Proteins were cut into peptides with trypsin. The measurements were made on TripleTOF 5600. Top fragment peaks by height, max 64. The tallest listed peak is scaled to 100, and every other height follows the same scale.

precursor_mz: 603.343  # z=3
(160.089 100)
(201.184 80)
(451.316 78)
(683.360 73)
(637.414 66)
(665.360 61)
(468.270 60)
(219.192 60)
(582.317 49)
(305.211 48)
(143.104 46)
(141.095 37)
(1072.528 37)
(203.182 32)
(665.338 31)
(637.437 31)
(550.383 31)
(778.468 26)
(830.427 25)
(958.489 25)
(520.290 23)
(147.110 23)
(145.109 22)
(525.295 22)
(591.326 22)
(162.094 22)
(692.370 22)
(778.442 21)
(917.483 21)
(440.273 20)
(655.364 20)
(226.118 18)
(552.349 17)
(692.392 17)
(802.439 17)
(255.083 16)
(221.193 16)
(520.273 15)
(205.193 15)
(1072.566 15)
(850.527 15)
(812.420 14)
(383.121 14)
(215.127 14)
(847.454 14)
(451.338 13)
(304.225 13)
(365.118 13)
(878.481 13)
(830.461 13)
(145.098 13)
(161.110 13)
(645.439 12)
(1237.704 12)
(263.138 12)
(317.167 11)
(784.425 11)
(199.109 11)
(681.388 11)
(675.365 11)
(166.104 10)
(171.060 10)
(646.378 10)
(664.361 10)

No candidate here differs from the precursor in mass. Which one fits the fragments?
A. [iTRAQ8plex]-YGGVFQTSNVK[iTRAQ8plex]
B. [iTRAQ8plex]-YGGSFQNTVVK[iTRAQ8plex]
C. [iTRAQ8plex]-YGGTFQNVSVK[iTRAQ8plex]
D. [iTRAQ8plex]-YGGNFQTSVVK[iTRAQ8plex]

Answer C: [iTRAQ8plex]-YGGTFQNVSVK[iTRAQ8plex].

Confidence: confident
Peak assignments: 305.211 = cleaved tag, 440.273 = a1, 451.316 = y1, 468.270 = b1, 525.295 = b2, 550.383 = y2, 582.317 = b3, 637.414 = y3, 655.364 = a4, 665.360 = b4-H2O, 683.360 = b4, 802.439 = a5, 812.420 = b5-H2O, 830.427 = b5, 850.527 = y5, 958.489 = b6, 1072.528 = b7